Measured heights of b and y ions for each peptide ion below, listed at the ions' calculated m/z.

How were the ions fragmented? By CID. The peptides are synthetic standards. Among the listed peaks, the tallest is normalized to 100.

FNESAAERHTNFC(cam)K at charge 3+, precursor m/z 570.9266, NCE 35
262.119 21 b2
307.143 2 y2
391.161 9 b3
403.684 1 y6^2
454.212 2 y3
478.193 10 b4
481.735 15 y7^2
521.739 13 b9^2
546.256 5 y8^2
549.230 9 b5
581.775 15 y9^2
617.293 26 y10^2
620.267 1 b6
629.284 2 b11^2
660.809 94 y11^2
669.302 6 y5
702.818 3 b12^2
725.331 100 y12^2
749.310 1 b7
782.352 72 y13^2
806.361 2 y6

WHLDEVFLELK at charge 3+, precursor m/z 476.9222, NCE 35
251.665 4 y4^2
260.197 5 y2
276.632 1 b4^2
325.200 70 y5^2
341.153 6 b5^2
374.734 9 y6^2
389.239 18 y3
390.687 70 b6^2
437.230 1 b3
439.255 1 y7^2
464.222 36 b7^2
502.324 47 y4
520.764 8 b8^2
552.257 3 b4
553.311 1 y9^2
585.285 7 b9^2
621.840 2 y10^2
641.827 4 b10^2
649.392 100 y5
681.299 29 b5
748.460 3 y6
780.367 35 b6
927.436 3 b7

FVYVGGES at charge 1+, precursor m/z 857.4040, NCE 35
247.144 2 b2
349.135 3 y4
410.207 19 b3
448.204 22 y5
509.276 19 b4
566.297 13 b5
611.267 38 y6
623.319 16 b6
752.361 100 b7

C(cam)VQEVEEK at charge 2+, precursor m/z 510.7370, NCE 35
147.113 1 y1
260.106 31 b2
276.155 12 y2
381.187 2 y6^2
388.165 18 b3
405.198 27 y3
430.722 1 y7^2
504.266 18 y4
517.208 4 b4
616.276 16 b5
633.309 35 y5
745.319 17 b6
761.368 100 y6
860.436 3 y7
874.361 7 b7

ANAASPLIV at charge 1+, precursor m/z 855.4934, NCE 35
415.194 3 b5
441.307 56 y4
528.339 12 y5
599.376 3 y6
625.330 13 b7
670.413 3 y7
738.414 100 b8

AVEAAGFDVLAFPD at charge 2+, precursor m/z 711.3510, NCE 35
231.098 41 y2
300.155 2 b3
371.193 3 b4
378.166 24 y3
442.230 8 b5
449.203 5 y4
499.251 4 b6
562.287 14 y5
646.320 35 b7
661.356 5 y6
761.346 5 b8
776.383 35 y7
860.415 18 b9
923.451 5 y8
973.499 16 b10
980.472 16 y9
1044.536 35 b11
1051.510 7 y10
1122.547 3 y11
1191.604 100 b12

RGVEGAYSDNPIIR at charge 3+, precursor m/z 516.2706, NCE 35
175.119 23 y1
250.135 30 b5^2
285.653 11 b6^2
288.203 18 y2
306.695 15 y5^2
313.198 3 b3
364.208 13 y6^2
367.185 33 b7^2
401.287 20 y3
407.725 44 y7^2
410.701 59 b8^2
442.241 8 b4
468.215 54 b9^2
489.256 28 y8^2
498.340 85 y4
499.262 39 b5
524.775 15 y9^2
570.299 100 b6
573.762 7 b11^2
612.383 39 y5
617.807 2 y11^2
630.304 28 b12^2
686.846 62 b13^2
727.410 36 y6
733.363 56 b7
814.442 36 y7
820.395 13 b8
935.422 10 b9
977.505 5 y8
1049.465 11 b10

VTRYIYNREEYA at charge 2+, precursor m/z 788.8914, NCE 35
253.118 5 y2
357.224 12 b3
511.203 2 y4
520.288 10 b4
529.251 2 y8^2
533.793 21 b8^2
598.315 22 b9^2
633.372 18 b5
662.836 100 b10^2
667.305 7 y5
688.833 10 y10^2
739.357 6 y11^2
744.367 31 b11^2
781.348 21 y6
796.435 8 b6
910.478 12 b7
944.411 30 y7
1057.495 20 y8
1220.558 37 y9

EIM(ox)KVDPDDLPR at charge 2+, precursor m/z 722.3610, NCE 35
243.134 3 b2
272.172 5 y2
385.256 53 y3
390.169 4 b3
500.283 31 y4
518.264 6 b4
527.780 4 y9^2
601.298 29 y10^2
615.310 3 y5
617.333 14 b5
657.840 13 y11^2
712.362 100 y6
732.360 30 b6
827.389 56 y7
926.458 36 y8
944.439 12 b8
1054.553 12 y9
1059.466 31 b9
1172.550 4 b10
1201.588 3 y10

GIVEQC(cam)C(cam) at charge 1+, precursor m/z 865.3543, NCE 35
270.181 6 b3
339.079 72 y2
399.224 13 b4
467.138 47 y3
527.282 41 b5
596.180 37 y4
687.313 100 b6
695.249 74 y5